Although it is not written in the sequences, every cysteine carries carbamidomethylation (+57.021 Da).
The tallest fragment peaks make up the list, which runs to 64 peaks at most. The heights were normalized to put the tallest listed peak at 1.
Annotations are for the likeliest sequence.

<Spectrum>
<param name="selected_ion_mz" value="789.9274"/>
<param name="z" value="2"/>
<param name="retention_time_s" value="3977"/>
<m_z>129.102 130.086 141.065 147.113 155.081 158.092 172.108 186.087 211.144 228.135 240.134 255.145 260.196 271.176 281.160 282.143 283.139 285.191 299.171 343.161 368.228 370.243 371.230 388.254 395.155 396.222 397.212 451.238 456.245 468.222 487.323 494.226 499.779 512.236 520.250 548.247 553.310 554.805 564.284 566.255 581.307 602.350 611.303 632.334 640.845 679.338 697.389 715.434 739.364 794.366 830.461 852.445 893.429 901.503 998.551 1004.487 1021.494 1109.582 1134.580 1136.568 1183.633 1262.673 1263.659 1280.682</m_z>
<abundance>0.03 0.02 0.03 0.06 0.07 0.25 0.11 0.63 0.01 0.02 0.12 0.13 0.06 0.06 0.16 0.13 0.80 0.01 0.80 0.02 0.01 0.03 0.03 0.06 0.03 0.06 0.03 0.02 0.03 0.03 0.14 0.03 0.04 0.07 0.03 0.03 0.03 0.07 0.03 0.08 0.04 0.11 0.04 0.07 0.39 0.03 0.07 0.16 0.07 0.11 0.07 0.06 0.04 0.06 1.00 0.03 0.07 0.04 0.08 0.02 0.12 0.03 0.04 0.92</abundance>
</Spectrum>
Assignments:
ion	m/z
y_1 +K	147.113
y_2 +I	260.196
y_3 +Q	388.254
y_4 +V	487.323
y_5 +D	602.350
y_6 +I	715.434
y_7 +D	830.461
y_8 +A	901.503
y_9 +P	998.551
y_9²⁺	499.779
y_11 +GQ	1183.633
y_12 +P	1280.682
y_12²⁺	640.845
y_13²⁺ +L	697.389
b_2 +NA	186.087
b_3 +L	299.171
b_4 +P	396.222
b_6 +GQ	581.307
y_1-H2O	129.102
y_1-NH3	130.086
y_3-H2O	370.243
y_3-NH3	371.230
y_10-NH3	1109.582
y_10-H2O²⁺	554.805
y_12-H2O	1262.673
y_12-NH3	1263.659
y_12-NH3²⁺	632.334
b_3-H2O	281.160
b_3-NH3	282.143
a_2	158.092
a_3	271.176
a_4	368.228
a_6	553.310
PG internal	155.081
LP internal	211.144
VQ internal	228.135
PGQ internal	283.139
DVQ internal	343.161
IDVQ internal	456.245
PADID internal	512.236
PGQPAD internal	566.255
PADIDV internal	611.303
Candidates:
1. NALPGQPADIDVQIK - confident, 99%
Mods: none
Molecular formula: C69H115N19O23
Calculated monoisotopic mass: 1577.8413 Da
Precursor error: -0.7 ppm
Backbone bonds with an ion: 12 of 14
Taxon: Giardia intestinalis
Residues whose order the peaks leave open: N1-A2, G5-Q6

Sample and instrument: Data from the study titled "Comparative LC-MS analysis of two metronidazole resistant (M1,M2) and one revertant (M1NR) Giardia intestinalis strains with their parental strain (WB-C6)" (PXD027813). The sample was prepared from Giardia lamblia ATCC 50803. Conditions of this sample: material: trophozoite cells; medium: TYI-S-33; strain: WB-C6; genotype: parental, metronidazole sensitive. Peptides were generated by digestion with trypsin. The instrument in this experiment was Q Exactive Plus; ions were fragmented by HCD.